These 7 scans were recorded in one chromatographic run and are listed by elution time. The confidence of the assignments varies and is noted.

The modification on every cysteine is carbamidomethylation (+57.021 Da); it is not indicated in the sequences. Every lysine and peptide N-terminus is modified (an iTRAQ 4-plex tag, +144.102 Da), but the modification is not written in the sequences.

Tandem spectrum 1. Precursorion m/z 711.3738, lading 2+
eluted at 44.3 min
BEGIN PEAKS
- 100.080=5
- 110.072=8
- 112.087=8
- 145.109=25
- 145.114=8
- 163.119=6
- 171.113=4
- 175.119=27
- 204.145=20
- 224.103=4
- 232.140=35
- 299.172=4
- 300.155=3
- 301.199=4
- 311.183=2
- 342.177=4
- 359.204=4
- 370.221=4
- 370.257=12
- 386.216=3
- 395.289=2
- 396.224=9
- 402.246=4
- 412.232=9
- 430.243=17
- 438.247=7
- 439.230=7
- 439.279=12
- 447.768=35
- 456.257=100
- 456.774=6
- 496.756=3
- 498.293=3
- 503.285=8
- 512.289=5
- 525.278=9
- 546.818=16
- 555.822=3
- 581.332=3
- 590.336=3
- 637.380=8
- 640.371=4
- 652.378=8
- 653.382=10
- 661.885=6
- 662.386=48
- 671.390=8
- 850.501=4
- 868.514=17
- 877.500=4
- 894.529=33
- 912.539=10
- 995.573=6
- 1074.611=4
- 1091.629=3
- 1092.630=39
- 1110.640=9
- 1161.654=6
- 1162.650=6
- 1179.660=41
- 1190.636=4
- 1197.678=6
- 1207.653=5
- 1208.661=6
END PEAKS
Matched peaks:
| m/z | ion |
|---|---|
| 175.119 | y1 |
| 359.204 | y3 |
| 456.257 | y4 |
| 496.756 | y7++ |
| 232.140 | b1 |
| 430.243 | b3 |
| 342.177 | y3-NH3 |
| 438.247 | y4-H2O |
| 439.230 | y4-NH3 |
| 525.278 | y5-H3PO4 |
| 894.529 | y7-H3PO4 |
| 447.768 | y7-H3PO4++ |
| 995.573 | y8-H3PO4 |
| 498.293 | y8-H3PO4++ |
| 1092.630 | y9-H3PO4 |
| 546.818 | y9-H3PO4++ |
| 311.183 | b2-H2O |
| 412.232 | b3-H2O |
| 868.514 | b6-H3PO4 |
| 204.145 | a1 |
| 301.199 | a2 |
| 402.246 | a3 |
| 662.386 | precursor-H3PO4++ |
| 370.257 | int PK |
| 112.087 | immonium R-NH3 |
| 145.109 | intact tag |
Proposed peptides:
- SPTPKS(+79.97)PPSR (prob. 0.99)
Mods: phosphorylation on S6
Protein match: Alpha-parvin (Parva, Q9EPC1)

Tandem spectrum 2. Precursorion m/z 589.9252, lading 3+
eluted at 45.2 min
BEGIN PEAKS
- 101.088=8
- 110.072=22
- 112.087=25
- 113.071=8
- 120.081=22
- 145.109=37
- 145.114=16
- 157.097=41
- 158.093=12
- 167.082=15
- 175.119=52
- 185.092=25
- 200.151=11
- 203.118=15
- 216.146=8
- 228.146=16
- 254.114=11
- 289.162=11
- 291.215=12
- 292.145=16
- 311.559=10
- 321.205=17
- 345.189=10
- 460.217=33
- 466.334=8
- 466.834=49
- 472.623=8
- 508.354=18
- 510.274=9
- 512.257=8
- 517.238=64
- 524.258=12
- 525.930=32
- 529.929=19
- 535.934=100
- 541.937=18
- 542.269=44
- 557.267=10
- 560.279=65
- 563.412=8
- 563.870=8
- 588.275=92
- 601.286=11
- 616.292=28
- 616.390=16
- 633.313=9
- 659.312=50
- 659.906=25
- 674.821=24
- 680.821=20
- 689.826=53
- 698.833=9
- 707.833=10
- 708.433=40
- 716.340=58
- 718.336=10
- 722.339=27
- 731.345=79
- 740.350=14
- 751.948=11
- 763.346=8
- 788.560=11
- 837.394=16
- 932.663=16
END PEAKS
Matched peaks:
| m/z | ion |
|---|---|
| 175.119 | y1 |
| 289.162 | y2 |
| 560.279 | y5 |
| 292.145 | b1 |
| 158.093 | y1-NH3 |
| 542.269 | y5-H2O |
| 616.292 | y13-H3PO4++ |
| 689.826 | y14-H3PO4++ |
| 557.267 | precursor-H3PO4+++ |
| 112.087 | immonium R-NH3 |
| 120.081 | immonium F |
| 145.109 | intact tag |
Proposed peptides:
- M(+15.99)FGGS(+79.97)GTSSRPSSNR (prob. 0.45)
- M(+15.99)FGGSGTSS(+79.97)RPSSNR (prob. 0.20)
- M(+15.99)FGGSGTS(+79.97)SRPSSNR (prob. 0.10)
- M(+15.99)FGGSGT(+79.97)SSRPSSNR (prob. 0.10)
Same sequence; the site is what is uncertain.
Protein match: Vimentin (Vim, P20152)

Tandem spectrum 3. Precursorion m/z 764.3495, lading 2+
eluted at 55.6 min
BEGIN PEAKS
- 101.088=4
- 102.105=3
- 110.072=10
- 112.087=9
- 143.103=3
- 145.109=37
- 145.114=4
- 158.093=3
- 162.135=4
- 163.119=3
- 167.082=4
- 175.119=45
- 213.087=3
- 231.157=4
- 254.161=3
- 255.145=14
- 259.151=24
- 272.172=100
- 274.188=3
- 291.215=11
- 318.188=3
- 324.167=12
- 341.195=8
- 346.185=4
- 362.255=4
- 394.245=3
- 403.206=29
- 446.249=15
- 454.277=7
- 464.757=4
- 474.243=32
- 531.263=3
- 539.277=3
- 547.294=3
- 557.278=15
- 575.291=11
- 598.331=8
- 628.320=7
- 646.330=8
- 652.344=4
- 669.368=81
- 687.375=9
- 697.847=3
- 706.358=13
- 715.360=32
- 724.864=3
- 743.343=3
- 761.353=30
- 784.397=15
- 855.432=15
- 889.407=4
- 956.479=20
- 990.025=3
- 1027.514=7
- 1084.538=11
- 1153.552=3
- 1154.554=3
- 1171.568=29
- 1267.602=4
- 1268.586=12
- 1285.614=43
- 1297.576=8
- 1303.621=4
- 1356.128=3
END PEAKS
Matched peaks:
| m/z | ion |
|---|---|
| 175.119 | y1 |
| 272.172 | y2 |
| 259.151 | b1 |
| 346.185 | b2 |
| 403.206 | b3 |
| 474.243 | b4 |
| 575.291 | b5 |
| 646.330 | b6 |
| 761.353 | b7 |
| 889.407 | b9 |
| 158.093 | y1-NH3 |
| 254.161 | y2-H2O |
| 255.145 | y2-NH3 |
| 341.195 | y3-H3PO4 |
| 454.277 | y4-H3PO4 |
| 598.331 | y6-H3PO4 |
| 669.368 | y7-H3PO4 |
| 784.397 | y8-H3PO4 |
| 855.432 | y9-H3PO4 |
| 956.479 | y10-H3PO4 |
| 1027.514 | y11-H3PO4 |
| 1084.538 | y12-H3PO4 |
| 1171.568 | y13-H3PO4 |
| 557.278 | b5-H2O |
| 628.320 | b6-H2O |
| 743.343 | b7-H2O |
| 231.157 | a1 |
| 318.188 | a2 |
| 446.249 | a4 |
| 547.294 | a5 |
| 715.360 | precursor-H3PO4++ |
| 112.087 | immonium R-NH3 |
| 145.109 | intact tag |
Proposed peptides:
- NSGATADAGSIS(+79.97)PR (prob. 0.99)
Mods: phosphorylation on S12
Protein match: DNA excision repair protein ERCC-5 (Ercc5, P35689)

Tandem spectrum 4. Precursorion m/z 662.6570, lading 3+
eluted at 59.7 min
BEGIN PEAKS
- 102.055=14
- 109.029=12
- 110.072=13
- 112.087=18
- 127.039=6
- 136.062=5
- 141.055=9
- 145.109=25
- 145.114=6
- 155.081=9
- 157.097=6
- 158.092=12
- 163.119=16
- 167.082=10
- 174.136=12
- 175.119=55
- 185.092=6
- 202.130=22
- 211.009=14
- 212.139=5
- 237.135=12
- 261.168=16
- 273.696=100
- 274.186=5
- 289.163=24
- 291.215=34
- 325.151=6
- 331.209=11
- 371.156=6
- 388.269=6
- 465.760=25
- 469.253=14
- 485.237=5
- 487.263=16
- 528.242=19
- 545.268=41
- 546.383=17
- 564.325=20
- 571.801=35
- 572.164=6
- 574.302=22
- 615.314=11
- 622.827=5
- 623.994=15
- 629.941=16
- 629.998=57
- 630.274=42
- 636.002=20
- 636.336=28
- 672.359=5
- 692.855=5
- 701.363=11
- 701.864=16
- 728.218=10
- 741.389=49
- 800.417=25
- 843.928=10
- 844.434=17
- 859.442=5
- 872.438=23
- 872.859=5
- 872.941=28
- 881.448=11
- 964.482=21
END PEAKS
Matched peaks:
| m/z | ion |
|---|---|
| 175.119 | y1 |
| 545.268 | y5 |
| 741.389 | y7 |
| 202.130 | b1 |
| 289.163 | b2 |
| 487.263 | b4 |
| 158.092 | y1-NH3 |
| 528.242 | y5-NH3 |
| 964.482 | y10-H3PO4 |
| 701.363 | y14-H3PO4++ |
| 800.417 | y16-H3PO4++ |
| 843.928 | y17-H3PO4++ |
| 469.253 | b4-H2O |
| 574.302 | b11-H3PO4++ |
| 622.827 | b12-H3PO4++ |
| 672.359 | b13-H3PO4++ |
| 174.136 | a1 |
| 261.168 | a2 |
| 629.998 | precursor-H3PO4+++ |
| 371.156 | int PGSE |
| 102.055 | immonium E |
| 112.087 | immonium R-NH3 |
| 145.109 | intact tag |
| 701.864 | y14-H3PO4++ iso1 |
| 844.434 | y17-H3PO4++ iso1 |
Proposed peptides:
- GSPTPSPRPGS(+79.97)PVPGSER (prob. 0.85)
- GSPTPS(+79.97)PRPGSPVPGSER (prob. 0.05)
Same sequence; the site is what is uncertain.
Mods: phosphorylation on S11
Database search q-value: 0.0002
Protein match: GAS2-like protein 1 (Gas2l1, Q8JZP9)

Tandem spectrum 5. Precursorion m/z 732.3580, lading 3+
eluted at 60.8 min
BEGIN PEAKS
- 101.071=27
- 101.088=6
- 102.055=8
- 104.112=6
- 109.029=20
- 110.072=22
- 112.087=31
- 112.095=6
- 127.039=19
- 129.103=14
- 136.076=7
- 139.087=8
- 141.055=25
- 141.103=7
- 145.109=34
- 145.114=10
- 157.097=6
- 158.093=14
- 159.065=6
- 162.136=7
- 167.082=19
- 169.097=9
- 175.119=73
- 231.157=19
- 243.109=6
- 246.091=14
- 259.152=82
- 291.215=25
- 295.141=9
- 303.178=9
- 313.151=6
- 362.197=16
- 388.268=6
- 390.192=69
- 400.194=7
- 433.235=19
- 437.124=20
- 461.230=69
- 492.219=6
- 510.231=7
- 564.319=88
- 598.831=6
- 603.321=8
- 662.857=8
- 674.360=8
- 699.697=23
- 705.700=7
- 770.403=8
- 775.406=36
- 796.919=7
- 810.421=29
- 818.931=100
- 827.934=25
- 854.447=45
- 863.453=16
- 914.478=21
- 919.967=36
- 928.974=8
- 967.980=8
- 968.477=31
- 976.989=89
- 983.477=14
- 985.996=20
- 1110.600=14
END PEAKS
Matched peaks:
| m/z | ion |
|---|---|
| 175.119 | y1 |
| 303.178 | y2 |
| 603.321 | y5 |
| 674.360 | y6 |
| 775.406 | y7 |
| 564.319 | y10++ |
| 259.152 | b1 |
| 390.192 | b2 |
| 461.230 | b3 |
| 158.093 | y1-NH3 |
| 400.194 | y3-NH3 |
| 914.478 | y8-NH3 |
| 1110.600 | y10-NH3 |
| 598.831 | y11-H3PO4++ |
| 662.857 | y12-H3PO4++ |
| 770.403 | y14-H3PO4++ |
| 818.931 | y15-H3PO4++ |
| 854.447 | y16-H3PO4++ |
| 919.967 | y17-H3PO4++ |
| 231.157 | a1 |
| 362.197 | a2 |
| 433.235 | a3 |
| 699.697 | precursor-H3PO4+++ |
| 141.103 | int AP-CO |
| 169.097 | int AP |
| 243.109 | int NQ |
| 295.141 | int PSQ-H2O |
| 313.151 | int PSQ |
| 101.071 | immonium Q |
| 112.087 | immonium R-NH3 |
| 145.109 | intact tag |
Proposed peptides:
- NMAPSQQS(+79.97)PVRTASVNQR (prob. 0.98)
Mods: phosphorylation on S8
Protein match: Abl interactor 2 (Abi2, P62484)

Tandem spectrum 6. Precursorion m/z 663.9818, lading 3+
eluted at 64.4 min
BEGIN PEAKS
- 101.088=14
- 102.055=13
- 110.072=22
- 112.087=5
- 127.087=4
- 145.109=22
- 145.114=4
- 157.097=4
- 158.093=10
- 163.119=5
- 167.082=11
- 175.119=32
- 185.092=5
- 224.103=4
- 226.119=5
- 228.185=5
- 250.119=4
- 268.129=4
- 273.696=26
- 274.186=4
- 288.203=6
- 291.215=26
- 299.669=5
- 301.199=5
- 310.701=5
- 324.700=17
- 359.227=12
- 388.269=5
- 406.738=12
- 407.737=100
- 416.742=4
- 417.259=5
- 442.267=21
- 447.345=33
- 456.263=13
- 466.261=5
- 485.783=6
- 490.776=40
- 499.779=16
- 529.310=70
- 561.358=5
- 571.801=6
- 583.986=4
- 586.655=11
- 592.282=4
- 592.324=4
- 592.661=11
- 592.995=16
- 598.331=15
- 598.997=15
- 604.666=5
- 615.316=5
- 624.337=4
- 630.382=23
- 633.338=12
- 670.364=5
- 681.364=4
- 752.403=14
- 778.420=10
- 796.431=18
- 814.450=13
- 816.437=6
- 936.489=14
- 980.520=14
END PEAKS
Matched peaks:
| m/z | ion |
|---|---|
| 175.119 | y1 |
| 288.203 | y2 |
| 529.310 | y5 |
| 561.358 | b3 |
| 324.700 | b4++ |
| 158.093 | y1-NH3 |
| 598.331 | y6-H3PO4 |
| 299.669 | y6-H3PO4++ |
| 796.431 | y8-H3PO4 |
| 980.520 | y10-H3PO4 |
| 630.382 | b4-H2O |
| 407.737 | b6-H3PO4++ |
| 456.263 | b7-H3PO4++ |
| 499.779 | b8-H3PO4++ |
| 157.097 | int SP-CO |
| 167.082 | int SP-H2O |
| 185.092 | int SP |
| 417.259 | int GKS |
| 112.087 | immonium R-NH3 |
| 145.109 | intact tag |
Proposed peptides:
- SGKSPS(+79.97)PSPTS(+79.97)PGSLR (prob. 0.95)
Mods: phosphorylation on S6 and phosphorylation on S11
Protein match: Serine/threonine-protein kinase DCLK1 (Dclk1, Q9JLM8)

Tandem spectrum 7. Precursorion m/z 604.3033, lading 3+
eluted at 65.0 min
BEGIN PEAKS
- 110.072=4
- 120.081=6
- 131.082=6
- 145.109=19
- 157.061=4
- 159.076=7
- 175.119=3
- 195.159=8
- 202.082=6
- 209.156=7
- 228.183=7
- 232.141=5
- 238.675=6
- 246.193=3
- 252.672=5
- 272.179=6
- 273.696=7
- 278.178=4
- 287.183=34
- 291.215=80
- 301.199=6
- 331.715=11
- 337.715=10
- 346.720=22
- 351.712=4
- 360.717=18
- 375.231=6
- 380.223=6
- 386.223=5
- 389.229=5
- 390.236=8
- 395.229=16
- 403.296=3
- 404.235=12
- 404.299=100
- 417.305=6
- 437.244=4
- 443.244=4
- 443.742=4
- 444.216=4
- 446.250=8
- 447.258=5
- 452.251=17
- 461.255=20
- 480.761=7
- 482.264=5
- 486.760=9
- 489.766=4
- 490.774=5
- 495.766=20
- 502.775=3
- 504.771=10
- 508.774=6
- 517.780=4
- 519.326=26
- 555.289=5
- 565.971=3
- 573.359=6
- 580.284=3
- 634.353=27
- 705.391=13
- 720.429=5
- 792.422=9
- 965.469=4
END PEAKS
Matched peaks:
| m/z | ion |
|---|---|
| 291.215 | y1 |
| 404.299 | y2 |
| 519.326 | y3 |
| 634.353 | y4 |
| 705.391 | y5 |
| 792.422 | y6 |
| 417.305 | b1 |
| 209.156 | b1++ |
| 252.672 | b2++ |
| 573.359 | b3-H3PO4 |
| 287.183 | b3-H3PO4++ |
| 720.429 | b4-H3PO4 |
| 360.717 | b4-H3PO4++ |
| 404.235 | b5-H3PO4++ |
| 444.216 | b5-H2O++ |
| 461.255 | b6-H3PO4++ |
| 504.771 | b7-H3PO4++ |
| 131.082 | int SA-CO |
| 159.076 | int SA |
| 202.082 | int SN |
| 120.081 | immonium F |
| 145.109 | intact tag |
Proposed peptides:
- KSS(+79.97)FSNSADDIK (prob. 0.95)
- KS(+79.97)SFSNSADDIK (prob. 0.05)
Same sequence; the site is what is uncertain.
Mods: phosphorylation on S3
Protein match: Chromobox protein homolog 5 (Cbx5, Q61686)

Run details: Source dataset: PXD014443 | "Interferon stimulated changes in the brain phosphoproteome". Species: Mus musculus. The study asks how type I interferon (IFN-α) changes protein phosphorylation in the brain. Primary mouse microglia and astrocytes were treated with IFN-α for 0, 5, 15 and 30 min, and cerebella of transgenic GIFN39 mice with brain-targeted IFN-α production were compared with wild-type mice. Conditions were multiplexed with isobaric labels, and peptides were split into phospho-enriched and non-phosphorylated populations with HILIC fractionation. Sample conditions: material: primary astrocytes; extract: singly phosphorylated peptides; fraction: 2. The protease used was trypsin. Mass spectrometer: Q Exactive.